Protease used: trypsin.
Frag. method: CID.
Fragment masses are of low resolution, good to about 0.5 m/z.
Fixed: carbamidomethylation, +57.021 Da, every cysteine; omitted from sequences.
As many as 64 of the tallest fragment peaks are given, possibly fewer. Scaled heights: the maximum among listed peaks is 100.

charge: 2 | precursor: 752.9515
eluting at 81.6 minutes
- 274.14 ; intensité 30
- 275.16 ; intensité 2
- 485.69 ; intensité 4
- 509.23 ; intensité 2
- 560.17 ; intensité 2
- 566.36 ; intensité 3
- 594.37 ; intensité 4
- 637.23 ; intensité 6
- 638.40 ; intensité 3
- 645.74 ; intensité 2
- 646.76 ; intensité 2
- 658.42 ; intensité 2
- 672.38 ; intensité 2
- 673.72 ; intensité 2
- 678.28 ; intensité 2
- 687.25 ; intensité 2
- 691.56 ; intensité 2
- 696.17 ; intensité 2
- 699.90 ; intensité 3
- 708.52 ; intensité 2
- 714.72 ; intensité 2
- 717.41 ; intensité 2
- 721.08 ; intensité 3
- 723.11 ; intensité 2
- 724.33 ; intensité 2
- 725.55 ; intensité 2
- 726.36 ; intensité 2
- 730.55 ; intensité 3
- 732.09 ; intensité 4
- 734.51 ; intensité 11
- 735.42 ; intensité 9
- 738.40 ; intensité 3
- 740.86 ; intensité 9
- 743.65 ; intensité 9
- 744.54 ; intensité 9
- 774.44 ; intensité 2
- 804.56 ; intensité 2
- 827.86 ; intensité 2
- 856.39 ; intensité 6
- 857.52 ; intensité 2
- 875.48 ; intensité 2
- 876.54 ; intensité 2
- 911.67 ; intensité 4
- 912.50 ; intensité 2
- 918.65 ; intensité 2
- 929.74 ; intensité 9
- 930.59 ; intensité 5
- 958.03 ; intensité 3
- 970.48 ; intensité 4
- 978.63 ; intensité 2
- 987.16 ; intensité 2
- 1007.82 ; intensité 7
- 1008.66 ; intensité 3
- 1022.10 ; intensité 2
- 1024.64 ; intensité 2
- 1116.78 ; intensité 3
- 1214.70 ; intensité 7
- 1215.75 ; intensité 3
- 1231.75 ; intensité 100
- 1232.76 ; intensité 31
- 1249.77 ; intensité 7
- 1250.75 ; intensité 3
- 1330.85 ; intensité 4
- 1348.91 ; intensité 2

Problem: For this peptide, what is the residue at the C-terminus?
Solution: That is arginine (R).

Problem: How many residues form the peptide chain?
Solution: It contains 13 residues.

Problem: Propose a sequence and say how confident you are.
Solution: RVPQIPLNVVDVR, almost certain, 99%

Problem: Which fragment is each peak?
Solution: {"274.14": "y_2", "911.67": "y_8", "1249.77": "y_11", "1348.91": "y_12", "594.37": "b_5", "804.56": "b_7", "918.65": "b_8", "1116.78": "b_10", "1231.75": "b_11", "1214.70": "b_11-NH3", "566.36": "a_5", "743.65": "precursor-H2O(2+)", "912.50": "y_8 iso1", "1215.75": "b_11-NH3 iso1", "1232.76": "b_11 iso1", "1250.75": "y_11 iso1"}

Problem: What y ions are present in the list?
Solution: y2, y8, y11 and y12.